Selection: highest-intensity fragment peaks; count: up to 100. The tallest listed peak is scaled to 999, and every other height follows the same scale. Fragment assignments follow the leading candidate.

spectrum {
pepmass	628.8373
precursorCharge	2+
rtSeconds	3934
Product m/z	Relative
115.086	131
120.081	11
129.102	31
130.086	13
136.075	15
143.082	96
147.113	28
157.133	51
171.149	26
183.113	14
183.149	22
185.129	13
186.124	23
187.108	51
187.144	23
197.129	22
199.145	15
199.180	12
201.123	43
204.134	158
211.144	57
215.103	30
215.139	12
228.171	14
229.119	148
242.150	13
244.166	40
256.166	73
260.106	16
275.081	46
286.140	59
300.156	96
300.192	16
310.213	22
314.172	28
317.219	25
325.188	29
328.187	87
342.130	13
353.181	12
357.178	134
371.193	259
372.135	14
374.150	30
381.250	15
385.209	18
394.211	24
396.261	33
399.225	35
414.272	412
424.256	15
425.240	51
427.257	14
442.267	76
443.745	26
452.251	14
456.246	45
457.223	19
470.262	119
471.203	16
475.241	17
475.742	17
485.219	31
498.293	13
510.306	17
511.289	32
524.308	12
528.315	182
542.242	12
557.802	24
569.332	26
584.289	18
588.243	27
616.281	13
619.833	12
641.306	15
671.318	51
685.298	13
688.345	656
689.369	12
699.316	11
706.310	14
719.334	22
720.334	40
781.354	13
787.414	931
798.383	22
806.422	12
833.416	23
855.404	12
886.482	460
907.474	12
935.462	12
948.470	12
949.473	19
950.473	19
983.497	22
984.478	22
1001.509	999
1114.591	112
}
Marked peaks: y1 +K = 147.11, y2 +G = 204.13, y3 +L = 317.22, y4 +P = 414.27, y5 +N = 528.32, y6 +C[Carbamidomethyl] = 688.35, y7 +V = 787.41, y7 2+ = 394.21, y8 +V = 886.48, y8 2+ = 443.75, y9 +D = 1001.51, y10 +I = 1114.59, y10 2+ = 557.80, b2 +AA = 143.08, b3 +I = 256.17, b4 +D = 371.19, b5 +V = 470.26, b6 +V = 569.33, y1-H2O = 129.10, y1-NH3 = 130.09, y2-H2O = 186.12, y2-NH3 = 187.11, y3-NH3 = 300.19, y4-H2O = 396.26, y5-NH3 = 511.29, y6-NH3 = 671.32, y9-H2O = 983.50, y9-NH3 = 984.48, b4-H2O = 353.18, b5-H2O = 452.25, a2 = 115.09, a3 = 228.17, a5 = 442.27, prec-H2O 2+ = 619.83, AI-CO internal = 157.13, VV-CO internal = 171.15, PL-CO internal = 183.15, AI internal = 185.13, VV internal = 199.15, ID-CO internal = 201.12, PL internal = 211.14, DV internal = 215.10, ID internal = 229.12, VC[Carbamidomethyl] internal = 260.11, C[Carbamidomethyl]N internal = 275.08, AID internal = 300.16, DVV internal = 314.17, NPL internal = 325.19, IDV internal = 328.19, C[Carbamidomethyl]NP internal = 372.14, VC[Carbamidomethyl]N internal = 374.15, AIDV internal = 399.23, IDVV internal = 427.26, VC[Carbamidomethyl]NP internal = 471.20, C[Carbamidomethyl]NPL internal = 485.22
Potential peptides:
- AAIDVVC[Carbamidomethyl]NPLGK - confident, 99%
Mods: carbamidomethylation on C7
Formula: C54H93N15O17S
Matched intensity: 86%
Cleavages seen: 10 of 11
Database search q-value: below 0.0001
Residues the ladder does not order: none

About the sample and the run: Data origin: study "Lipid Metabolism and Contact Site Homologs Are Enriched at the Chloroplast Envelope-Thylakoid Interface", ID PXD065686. organism=Lathyrus oleraceus. Pea chloroplasts were lysed, and membranes were separated on discontinuous then continuous sucrose gradients. Fractions were TCA-precipitated, gel-loaded and digested in-gel with trypsin. Peptides were run by nano-LC-MS/MS on a CSH C18 column with an Orbitrap Eclipse and searched with Mascot. Recorded for this sample: material: chloroplast membrane fraction; extract: sucrose gradient membrane fraction, in-gel tryptic digest. The digestion used trypsin. For these measurements the instrument was Orbitrap Eclipse.